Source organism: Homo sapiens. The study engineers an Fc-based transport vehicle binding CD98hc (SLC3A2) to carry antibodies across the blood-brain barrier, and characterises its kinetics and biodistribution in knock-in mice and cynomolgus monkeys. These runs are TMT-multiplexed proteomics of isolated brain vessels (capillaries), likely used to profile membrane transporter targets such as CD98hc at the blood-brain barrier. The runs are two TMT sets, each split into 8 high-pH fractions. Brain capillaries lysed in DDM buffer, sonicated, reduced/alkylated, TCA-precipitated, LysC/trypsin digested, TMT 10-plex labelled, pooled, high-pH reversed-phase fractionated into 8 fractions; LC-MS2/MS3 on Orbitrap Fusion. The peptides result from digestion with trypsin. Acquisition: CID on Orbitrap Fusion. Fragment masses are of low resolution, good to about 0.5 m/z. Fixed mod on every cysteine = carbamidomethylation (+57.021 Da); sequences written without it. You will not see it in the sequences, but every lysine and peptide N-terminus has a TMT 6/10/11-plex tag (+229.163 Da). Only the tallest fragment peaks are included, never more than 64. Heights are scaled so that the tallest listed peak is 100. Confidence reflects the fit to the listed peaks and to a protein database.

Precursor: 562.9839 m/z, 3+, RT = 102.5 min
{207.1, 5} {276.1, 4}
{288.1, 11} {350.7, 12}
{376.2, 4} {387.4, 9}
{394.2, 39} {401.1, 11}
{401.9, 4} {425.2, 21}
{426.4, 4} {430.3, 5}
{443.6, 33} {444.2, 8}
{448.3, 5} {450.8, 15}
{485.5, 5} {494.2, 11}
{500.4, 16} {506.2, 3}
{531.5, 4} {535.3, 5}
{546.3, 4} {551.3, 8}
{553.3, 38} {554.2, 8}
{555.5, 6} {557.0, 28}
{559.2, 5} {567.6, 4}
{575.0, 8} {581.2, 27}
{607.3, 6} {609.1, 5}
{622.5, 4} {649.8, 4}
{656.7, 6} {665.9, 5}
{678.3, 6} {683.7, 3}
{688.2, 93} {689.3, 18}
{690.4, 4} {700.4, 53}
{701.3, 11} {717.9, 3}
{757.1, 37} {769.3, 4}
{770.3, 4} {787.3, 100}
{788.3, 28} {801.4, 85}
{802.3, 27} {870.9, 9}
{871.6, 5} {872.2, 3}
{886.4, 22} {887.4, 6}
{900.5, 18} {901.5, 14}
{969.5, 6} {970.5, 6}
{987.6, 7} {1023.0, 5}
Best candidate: SIEEIVSFQHLR
Match confidence: 0.99
Lower-ranked matches: none
Theoretical neutral mass: 1685.9304 Da
Error: -0.3 ppm
Backbone bonds with an ion: 9 of 11
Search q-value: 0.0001
From protein: Volume-regulated anion channel subunit LRRC8C (LRRC8C, Q8TDW0)
Position in protein: 626-637
Organism: Homo sapiens
Observed mass: 1685.930 Da
Fragment matches: y6 787.3, b4 688.2, b5 801.4, y5 700.4, y6(2+) 394.2, y4 553.3, b11(2+) 757.1, y7(2+) 443.6, y6 13C 788.3, precursor-H2O(3+) 557.0, b5 13C 802.3, y7 886.4, y3 425.2, b4 13C 689.3, b6 900.5, y8(2+) 500.4, b6(2+) 450.8, y5(2+) 350.7, b5(2+) 401.1, y2 288.1, b7(2+) 494.2, y5 13C 701.3, y4 13C 554.2, b7 987.6, b7-H2O 969.5, y7 13C 887.4, b2 430.3, y4-H2O 535.3, y6-NH3 770.3, y6-H2O 769.3, y3 13C 426.4